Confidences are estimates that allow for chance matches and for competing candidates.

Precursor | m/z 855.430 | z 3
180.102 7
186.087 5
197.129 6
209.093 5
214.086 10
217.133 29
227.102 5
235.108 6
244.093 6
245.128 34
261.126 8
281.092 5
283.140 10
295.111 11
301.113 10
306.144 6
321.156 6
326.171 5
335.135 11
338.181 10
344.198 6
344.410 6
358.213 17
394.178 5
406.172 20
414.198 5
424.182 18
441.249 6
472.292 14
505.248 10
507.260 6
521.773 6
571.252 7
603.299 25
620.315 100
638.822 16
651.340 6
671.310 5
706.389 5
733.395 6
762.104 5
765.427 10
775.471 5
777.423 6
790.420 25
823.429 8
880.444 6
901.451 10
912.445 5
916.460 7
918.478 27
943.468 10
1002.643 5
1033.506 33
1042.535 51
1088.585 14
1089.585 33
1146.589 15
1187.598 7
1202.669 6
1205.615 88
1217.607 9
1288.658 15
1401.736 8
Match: (-17.03)-QPGSAFKPFVYAAAIDQGIPANYR
Match probability: 90%
Could also be: none close
Modified residues: cyclisation to pyroglutamate on the N-terminus
Chemical formula: C120H174N30O33
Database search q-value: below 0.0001
Precursor neutral mass: 2563.268 Da
Residues the ladder does not order: Q1-P2, G3-A5, K7-F9, P20-N22, Y23-R24
Ion assignments:
mz,ion
620.315,y5
1205.615,b11
1042.535,b10
245.128,int. PF
1033.506,y9
217.133,int. PF-28
918.478,y8
603.299,b11^2
790.420,y7
406.172,b5-18
424.182,b5
638.822,b12^2
1288.658,y12
1146.589,y10
472.292,int. KPFV
335.135,b4-18
283.140,int. PAN
943.468,b9
901.451,y8-17
301.113,int. DQG
338.181,y2
505.248,y4-18
1217.607,y11
1187.598,b11-18
571.252,b6
916.460,b18^2
235.108,int. YA
344.198,int. PFV
306.144,int. SAF
521.773,b10^2
244.093,int. DQ
321.156,y2-17
733.395,y6
507.260,int. PFVY
414.198,int. IDQG
186.087,int. QG
209.093,b2

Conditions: The sample was obtained from Chlorobaculum tepidum TLS. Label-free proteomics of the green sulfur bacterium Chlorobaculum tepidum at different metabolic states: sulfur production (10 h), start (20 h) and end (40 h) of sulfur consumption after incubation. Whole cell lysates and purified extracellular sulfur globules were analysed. Sample details: material: whole cell lysate; time: 40 hours post incubation. Protein cleavage by trypsin. Fragmentation mode: HCD.